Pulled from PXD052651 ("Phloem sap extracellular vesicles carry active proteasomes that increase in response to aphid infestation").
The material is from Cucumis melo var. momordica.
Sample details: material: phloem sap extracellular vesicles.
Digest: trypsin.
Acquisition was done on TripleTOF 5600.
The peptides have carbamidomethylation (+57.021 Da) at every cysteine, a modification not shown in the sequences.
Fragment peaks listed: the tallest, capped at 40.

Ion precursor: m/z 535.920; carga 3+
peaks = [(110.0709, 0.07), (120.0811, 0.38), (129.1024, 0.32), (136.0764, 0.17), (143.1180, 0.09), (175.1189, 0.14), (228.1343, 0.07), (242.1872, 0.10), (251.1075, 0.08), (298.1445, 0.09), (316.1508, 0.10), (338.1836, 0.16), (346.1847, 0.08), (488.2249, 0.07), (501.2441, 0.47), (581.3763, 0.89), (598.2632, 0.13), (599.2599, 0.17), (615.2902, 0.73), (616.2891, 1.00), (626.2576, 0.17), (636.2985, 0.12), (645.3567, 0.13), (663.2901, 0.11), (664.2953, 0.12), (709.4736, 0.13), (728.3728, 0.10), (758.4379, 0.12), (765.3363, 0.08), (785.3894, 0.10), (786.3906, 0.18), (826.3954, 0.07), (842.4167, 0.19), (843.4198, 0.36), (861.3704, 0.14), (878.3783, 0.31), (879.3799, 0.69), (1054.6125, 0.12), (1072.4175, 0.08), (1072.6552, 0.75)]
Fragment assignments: 175.1189 -> y1 +R | 338.1836 -> y2 +Y | 501.2441 -> y3 +Y | 615.2902 -> y4 +N | 728.3728 -> y5 +L | 785.3894 -> y6 +G | 842.4167 -> y7 +G | 663.2901 -> b6 | 878.3783 -> b9 +TGG | 598.2632 -> y4-NH3 | 228.1343 -> GGL internal | 110.0709 -> immonium H | 120.0811 -> immonium F | 136.0764 -> immonium Y
Top hit: FSHSGFTGGLNYYR
Estimated confidence: almost certain
Also possible: n/a
PTMs: none
Calculated mass: 1604.7372 Da
Intensity explained: 33%
Cleavages seen: 8 of 13
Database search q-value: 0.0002
From protein: soluble epoxide hydrolase (E5676_scaffold655G001190, A0A5A7TNE2)
Species: Cucumis melo